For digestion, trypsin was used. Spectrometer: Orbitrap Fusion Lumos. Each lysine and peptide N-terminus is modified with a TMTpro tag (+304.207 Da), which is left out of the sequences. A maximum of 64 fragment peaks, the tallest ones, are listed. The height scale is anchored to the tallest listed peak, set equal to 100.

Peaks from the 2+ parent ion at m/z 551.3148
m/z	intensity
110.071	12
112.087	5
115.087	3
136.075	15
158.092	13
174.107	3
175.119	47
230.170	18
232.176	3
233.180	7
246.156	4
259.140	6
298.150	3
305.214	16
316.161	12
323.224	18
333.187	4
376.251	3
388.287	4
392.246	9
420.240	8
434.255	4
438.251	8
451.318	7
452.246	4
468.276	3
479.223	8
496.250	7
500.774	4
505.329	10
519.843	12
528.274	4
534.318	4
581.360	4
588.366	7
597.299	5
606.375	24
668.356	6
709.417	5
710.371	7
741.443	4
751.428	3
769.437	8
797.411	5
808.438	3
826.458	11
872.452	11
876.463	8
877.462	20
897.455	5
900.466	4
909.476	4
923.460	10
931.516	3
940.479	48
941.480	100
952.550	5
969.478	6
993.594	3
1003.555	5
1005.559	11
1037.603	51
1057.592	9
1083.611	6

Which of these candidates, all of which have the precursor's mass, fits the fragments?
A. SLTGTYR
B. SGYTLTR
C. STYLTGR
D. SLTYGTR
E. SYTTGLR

The answer is D, SLTYGTR.

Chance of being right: 99%
Assigned peaks: 175.119 is y1; 333.187 is y3; 496.250 is y4; 597.299 is y5; 392.246 is b1; 505.329 is b2; 606.375 is b3; 769.437 is b4; 826.458 is b5; 158.092 is y1-NH3; 259.140 is y2-NH3; 316.161 is y3-NH3; 479.223 is y4-NH3; 588.366 is b3-H2O; 751.428 is b4-H2O; 741.443 is a4; 112.087 is imm(R-NH3); 136.075 is imm(Y); 305.214 is cleaved tag